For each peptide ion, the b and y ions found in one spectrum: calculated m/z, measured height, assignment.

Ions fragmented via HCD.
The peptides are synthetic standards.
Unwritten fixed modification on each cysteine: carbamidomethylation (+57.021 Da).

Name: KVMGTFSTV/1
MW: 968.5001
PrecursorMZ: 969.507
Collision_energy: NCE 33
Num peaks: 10
219.134 28 y2
228.171 22 b2
306.166 14 y3
359.211 67 b3
416.233 38 b4
517.280 60 b5
664.349 100 b6
742.344 26 y7
751.381 54 b7
852.428 35 b8

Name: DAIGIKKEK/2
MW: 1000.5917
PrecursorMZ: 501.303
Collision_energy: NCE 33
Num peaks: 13
147.113 37 y1
187.071 26 b2
276.155 11 y2
300.155 9 b3
351.729 16 y6²⁺
357.177 14 b4
404.250 25 y3
408.271 39 y7²⁺
443.790 13 y8²⁺
532.345 16 y4
645.429 11 y5
702.451 100 y6
855.493 11 b8

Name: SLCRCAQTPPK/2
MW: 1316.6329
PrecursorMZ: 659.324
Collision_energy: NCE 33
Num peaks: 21
147.113 4 y1
201.123 3 b2
244.166 21 y2
341.218 100 y3
374.665 2 b6²⁺
438.694 3 b7²⁺
442.266 8 y4
489.218 6 b8²⁺
517.255 3 b4
537.745 6 b9²⁺
559.266 2 y9²⁺
586.271 2 b10²⁺
615.808 1 y10²⁺
677.286 1 b5
748.323 5 b6
801.392 2 y7
876.381 15 b7
957.493 1 y8
977.429 66 b8
1074.482 2 b9
1117.524 2 y9

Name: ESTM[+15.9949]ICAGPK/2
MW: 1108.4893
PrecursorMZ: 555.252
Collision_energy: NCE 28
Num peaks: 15
147.113 1 y1
217.082 6 b2
244.166 11 y2
301.187 26 y3
318.130 2 b3
372.224 21 y4
396.691 17 y7²⁺
447.215 44 y8²⁺
465.165 3 b4
490.731 6 y9²⁺
532.255 100 y5
645.339 79 y6
792.374 28 y7
893.422 17 y8
980.454 2 y9

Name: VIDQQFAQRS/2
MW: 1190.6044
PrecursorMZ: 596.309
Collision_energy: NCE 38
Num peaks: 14
106.050 1 y1
213.160 29 b2
262.151 15 y2
304.661 1 y5²⁺
328.187 9 b3
390.210 17 y3
456.245 2 b4
461.247 41 y4
584.304 1 b5
608.315 57 y5
736.374 39 y6
864.432 45 y7
979.459 100 y8
1092.543 11 y9

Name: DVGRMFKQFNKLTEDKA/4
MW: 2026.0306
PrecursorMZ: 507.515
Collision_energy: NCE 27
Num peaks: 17
215.103 15 b2
218.150 9 y2
333.177 9 y3
338.679 6 y6²⁺
441.242 6 y11³⁺
462.219 8 y4
488.931 24 b12³⁺
533.282 15 y9²⁺
563.267 43 y5
597.312 15 y10²⁺
603.970 21 b15³⁺
604.986 100 y15³⁺
646.668 9 b16³⁺
676.351 46 b11²⁺
676.351 46 y6
706.334 9 b6
834.429 12 b7

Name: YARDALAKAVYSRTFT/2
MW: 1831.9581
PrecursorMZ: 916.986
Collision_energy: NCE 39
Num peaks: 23
120.066 8 y1
235.108 51 b2
267.134 12 y2
391.209 58 b3
480.767 54 b9²⁺
506.236 69 b4
530.301 18 b10²⁺
577.273 13 b5
611.315 24 y5
690.357 40 b6
733.399 52 b13²⁺
761.394 100 b7
774.378 19 y6
873.446 33 y7
889.489 51 b8
944.484 54 y8
960.526 28 b9
1059.595 19 b10
1072.579 34 y9
1143.616 56 y10
1256.700 25 y11
1327.737 36 y12
1442.764 29 y13

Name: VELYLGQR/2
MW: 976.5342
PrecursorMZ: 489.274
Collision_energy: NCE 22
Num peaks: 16
175.119 2 y1
229.118 79 b2
303.178 2 y2
318.677 1 y5²⁺
342.202 25 b3
360.199 32 y3
375.219 12 y6²⁺
439.740 3 y7²⁺
473.283 37 y4
505.266 8 b4
618.350 5 b5
636.346 55 y5
675.371 1 b6
749.430 100 y6
803.430 1 b7
878.473 14 y7

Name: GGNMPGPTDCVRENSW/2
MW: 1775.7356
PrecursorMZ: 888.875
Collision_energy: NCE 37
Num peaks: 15
115.050 16 b2
205.097 4 y1
229.093 100 b3
292.129 10 y2
360.134 3 b4
632.275 13 y10²⁺
691.316 17 y5
709.312 26 y12²⁺
790.384 9 y6
950.415 47 y7
1065.442 22 y8
1166.490 20 y9
1263.542 27 y10
1320.564 41 y11
1417.616 78 y12

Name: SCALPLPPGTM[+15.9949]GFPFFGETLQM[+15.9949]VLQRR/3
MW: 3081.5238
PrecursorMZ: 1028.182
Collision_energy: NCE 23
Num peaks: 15
175.119 4 y1
248.070 11 b2
319.107 100 b3
432.191 56 b4
529.244 14 b5
642.328 35 b6
739.381 4 b7
747.398 2 y12²⁺
869.459 2 y14²⁺
942.993 2 y15²⁺
971.504 2 y16²⁺
1172.583 10 y20²⁺
1221.109 97 y21²⁺
1277.651 6 y22²⁺
1326.177 90 y23²⁺

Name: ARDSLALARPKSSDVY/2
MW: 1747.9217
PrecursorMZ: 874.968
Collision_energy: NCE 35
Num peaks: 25
182.081 1 y1
228.146 8 b2
281.150 1 y2
343.172 15 b3
430.204 2 b4
477.778 5 b9²⁺
543.289 2 b5
590.352 4 b11²⁺
614.326 11 b6
677.383 2 b13²⁺
727.410 7 b7
734.897 100 b14²⁺
784.431 8 b15²⁺
795.388 9 y7
798.447 6 b8
839.450 2 y15²⁺
951.489 2 y8
954.548 5 b9
1022.527 6 y9
1051.601 3 b10
1135.611 7 y10
1206.648 8 y11
1319.732 3 y12
1406.764 8 y13
1521.791 7 y14

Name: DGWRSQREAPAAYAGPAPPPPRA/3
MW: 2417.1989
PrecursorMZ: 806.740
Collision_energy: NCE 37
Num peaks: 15
269.161 37 y5²⁺
317.687 54 y6²⁺
440.262 32 y4
508.239 21 b8²⁺
537.314 36 y5
634.367 100 y6
663.321 22 b12²⁺
705.404 21 y7
744.853 25 b13²⁺
802.457 43 y8
808.882 64 b15²⁺
859.478 60 y9
892.927 56 b17²⁺
930.516 33 y10
952.492 26 y19²⁺

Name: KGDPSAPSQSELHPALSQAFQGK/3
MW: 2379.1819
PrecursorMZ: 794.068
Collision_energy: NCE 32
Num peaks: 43
147.113 6 y1
186.124 8 b2
204.134 21 y2
301.151 50 b3
332.193 11 y3
479.261 8 y4
485.235 4 b5
523.785 16 y10²⁺
542.749 2 b11²⁺
550.298 8 y5
556.273 21 b6
592.315 9 y11²⁺
599.291 2 b12²⁺
648.857 2 y12²⁺
667.820 32 b13²⁺
678.357 4 y6
716.347 3 b14²⁺
751.865 9 b15²⁺
756.894 2 y14²⁺
765.389 15 y7
808.407 10 b16²⁺
851.923 3 b17²⁺
864.439 3 y16²⁺
868.416 4 b9
878.473 10 y8
912.966 24 y17²⁺
915.953 7 b18²⁺
948.484 5 y18²⁺
949.510 13 y9
951.471 23 b19²⁺
955.448 4 b10
992.000 4 y19²⁺
1025.005 8 b20²⁺
1040.526 38 y20²⁺
1046.563 100 y10
1084.491 19 b11
1089.035 4 b21²⁺
1117.545 3 b22²⁺
1126.551 6 y22²⁺
1183.622 8 y11
1197.575 39 b12
1334.634 14 b13
1512.781 2 y14

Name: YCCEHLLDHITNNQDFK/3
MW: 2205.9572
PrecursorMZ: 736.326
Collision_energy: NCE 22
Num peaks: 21
147.113 23 y1
294.181 52 y2
324.101 23 b2
484.132 9 b3
558.775 28 y9²⁺
614.747 45 b9²⁺
616.289 17 y10²⁺
651.310 17 y5
671.289 43 b10²⁺
721.813 16 b11²⁺
729.373 13 y12²⁺
765.353 9 y6
797.902 10 y13²⁺
862.424 14 y14²⁺
866.400 50 y7
942.439 100 y15²⁺
957.399 92 b15²⁺
979.484 14 y8
1022.454 14 y16²⁺
1030.933 9 b16²⁺
1228.487 8 b9